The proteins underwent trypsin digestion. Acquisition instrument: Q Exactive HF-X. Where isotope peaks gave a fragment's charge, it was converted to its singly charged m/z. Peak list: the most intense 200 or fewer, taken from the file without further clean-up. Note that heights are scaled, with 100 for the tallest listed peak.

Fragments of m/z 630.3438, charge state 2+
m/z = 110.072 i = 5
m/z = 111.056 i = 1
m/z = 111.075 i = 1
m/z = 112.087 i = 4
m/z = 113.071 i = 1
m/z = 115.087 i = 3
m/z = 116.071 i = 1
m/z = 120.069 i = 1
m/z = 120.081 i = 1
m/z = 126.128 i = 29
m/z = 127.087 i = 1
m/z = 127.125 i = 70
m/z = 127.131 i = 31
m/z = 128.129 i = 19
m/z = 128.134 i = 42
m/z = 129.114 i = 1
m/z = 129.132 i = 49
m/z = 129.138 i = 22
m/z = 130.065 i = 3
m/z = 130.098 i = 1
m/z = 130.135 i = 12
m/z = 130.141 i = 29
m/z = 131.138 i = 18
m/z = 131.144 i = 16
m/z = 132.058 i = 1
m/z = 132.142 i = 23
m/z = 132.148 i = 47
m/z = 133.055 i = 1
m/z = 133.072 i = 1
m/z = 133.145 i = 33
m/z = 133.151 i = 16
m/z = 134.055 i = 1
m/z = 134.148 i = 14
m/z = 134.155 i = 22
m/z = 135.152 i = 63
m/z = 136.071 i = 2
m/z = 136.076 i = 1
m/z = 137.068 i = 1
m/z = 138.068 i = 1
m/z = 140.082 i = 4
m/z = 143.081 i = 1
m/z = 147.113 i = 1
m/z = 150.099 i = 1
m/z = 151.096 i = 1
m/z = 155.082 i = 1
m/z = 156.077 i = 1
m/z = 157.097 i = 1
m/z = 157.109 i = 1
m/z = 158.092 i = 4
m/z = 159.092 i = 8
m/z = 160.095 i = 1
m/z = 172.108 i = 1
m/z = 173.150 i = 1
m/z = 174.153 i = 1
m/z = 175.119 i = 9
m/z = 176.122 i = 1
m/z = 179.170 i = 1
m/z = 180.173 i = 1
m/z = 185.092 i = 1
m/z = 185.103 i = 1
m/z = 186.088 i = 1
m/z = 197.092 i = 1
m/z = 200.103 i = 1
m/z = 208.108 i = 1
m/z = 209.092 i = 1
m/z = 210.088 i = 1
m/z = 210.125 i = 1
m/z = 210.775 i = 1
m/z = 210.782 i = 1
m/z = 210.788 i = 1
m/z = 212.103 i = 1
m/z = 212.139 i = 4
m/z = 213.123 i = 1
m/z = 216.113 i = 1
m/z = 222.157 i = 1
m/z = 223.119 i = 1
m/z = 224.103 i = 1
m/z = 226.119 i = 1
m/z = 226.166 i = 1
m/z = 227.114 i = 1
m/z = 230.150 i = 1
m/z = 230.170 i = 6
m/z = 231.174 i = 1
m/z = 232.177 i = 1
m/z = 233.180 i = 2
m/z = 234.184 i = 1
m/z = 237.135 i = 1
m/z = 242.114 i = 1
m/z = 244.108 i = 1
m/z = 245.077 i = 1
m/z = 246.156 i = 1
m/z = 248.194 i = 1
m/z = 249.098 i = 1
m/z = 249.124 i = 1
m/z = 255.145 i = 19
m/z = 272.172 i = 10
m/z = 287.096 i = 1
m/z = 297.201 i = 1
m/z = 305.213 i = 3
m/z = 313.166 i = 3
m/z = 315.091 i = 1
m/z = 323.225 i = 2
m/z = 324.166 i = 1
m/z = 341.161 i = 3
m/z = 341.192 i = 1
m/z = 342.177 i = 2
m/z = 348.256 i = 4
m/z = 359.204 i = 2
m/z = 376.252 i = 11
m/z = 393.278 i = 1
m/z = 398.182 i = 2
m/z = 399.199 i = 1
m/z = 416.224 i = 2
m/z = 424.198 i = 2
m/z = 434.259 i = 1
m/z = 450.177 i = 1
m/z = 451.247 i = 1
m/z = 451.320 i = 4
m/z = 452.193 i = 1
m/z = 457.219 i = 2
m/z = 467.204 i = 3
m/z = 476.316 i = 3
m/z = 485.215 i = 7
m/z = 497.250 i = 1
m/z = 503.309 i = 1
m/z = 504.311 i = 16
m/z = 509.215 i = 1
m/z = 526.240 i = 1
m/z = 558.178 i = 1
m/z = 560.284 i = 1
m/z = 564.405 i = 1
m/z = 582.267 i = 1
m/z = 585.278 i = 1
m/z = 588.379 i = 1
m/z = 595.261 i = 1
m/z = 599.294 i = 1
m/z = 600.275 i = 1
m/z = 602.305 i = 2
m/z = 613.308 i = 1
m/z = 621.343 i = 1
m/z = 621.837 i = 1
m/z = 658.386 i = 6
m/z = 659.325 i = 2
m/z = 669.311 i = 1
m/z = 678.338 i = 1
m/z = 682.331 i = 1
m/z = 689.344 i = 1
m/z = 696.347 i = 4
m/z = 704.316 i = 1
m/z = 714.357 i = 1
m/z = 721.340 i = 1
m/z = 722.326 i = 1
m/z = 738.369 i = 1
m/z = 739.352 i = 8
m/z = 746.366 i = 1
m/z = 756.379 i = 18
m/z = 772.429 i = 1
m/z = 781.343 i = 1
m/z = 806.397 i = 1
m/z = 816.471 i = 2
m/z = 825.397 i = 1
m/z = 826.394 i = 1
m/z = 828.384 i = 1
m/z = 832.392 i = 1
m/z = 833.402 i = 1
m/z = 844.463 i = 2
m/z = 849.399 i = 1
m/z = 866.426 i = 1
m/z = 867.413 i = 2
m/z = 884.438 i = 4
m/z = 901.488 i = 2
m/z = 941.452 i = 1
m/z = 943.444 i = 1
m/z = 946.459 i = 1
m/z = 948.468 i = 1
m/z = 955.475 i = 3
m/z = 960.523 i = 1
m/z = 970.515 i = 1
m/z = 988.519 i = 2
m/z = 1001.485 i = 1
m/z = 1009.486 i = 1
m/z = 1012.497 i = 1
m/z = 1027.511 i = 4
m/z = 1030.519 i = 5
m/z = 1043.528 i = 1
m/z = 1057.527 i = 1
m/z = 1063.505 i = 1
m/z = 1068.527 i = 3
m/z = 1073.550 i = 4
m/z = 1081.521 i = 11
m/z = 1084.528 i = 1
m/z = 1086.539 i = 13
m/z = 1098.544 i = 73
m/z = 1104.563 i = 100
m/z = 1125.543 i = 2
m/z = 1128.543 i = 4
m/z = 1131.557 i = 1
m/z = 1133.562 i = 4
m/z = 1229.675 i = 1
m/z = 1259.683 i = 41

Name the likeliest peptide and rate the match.
1. [+304.2071]-AQPGWGSPR, 99%

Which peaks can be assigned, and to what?
127.125 is tag reporter, 135.152 is tag reporter, 129.132 is tag reporter, 132.148 is tag reporter, 128.134 is tag reporter, 1259.683 is precursor, 133.145 is tag reporter, 127.131 is tag reporter, 126.128 is tag reporter, 130.141 is tag reporter, 132.142 is tag reporter, 129.138 is tag reporter, 134.155 is tag reporter, 128.129 is tag reporter, 255.145 is y2-NH3, 131.138 is tag reporter, 756.379 is y7, 131.144 is tag reporter, 133.151 is tag reporter, 504.311 is b2, 134.148 is tag reporter, 130.135 is tag reporter, 376.252 is b1, 272.172 is y2, 175.119 is y1, 739.352 is y7-NH3, 159.092 is immonium W, 485.215 is internal PGWGS, 658.386 is b4, 348.256 is a1, 112.087 is immonium R-NH3, 884.438 is y8, 158.092 is y1-NH3, 341.161 is internal PGW, 305.213 is intact tag, 476.316 is a2, 988.519 is b7, 416.224 is y4, 398.182 is internal PGWG, 342.177 is y3-NH3, 867.413 is y8-NH3, 816.471 is a5, 602.305 is y5, 901.488 is b6, 844.463 is b5, 359.204 is y3, 659.325 is y6, 585.278 is y5-NH3, 341.192 is y3-H2O, 866.426 is y8-H2O, 970.515 is b7-H2O, 157.109 is y1-H2O, 621.343 is precursor-H2O++, 738.369 is y7-H2O, 960.523 is a7, 242.114 is internal GSP, 399.199 is y4-NH3, 582.267 is internal PGWGSP, 224.103 is internal GSP-H2O, 160.095 is immonium W M+1, 129.114 is immonium R, 176.122 is y1 M+1, 200.103 is y4-NH3++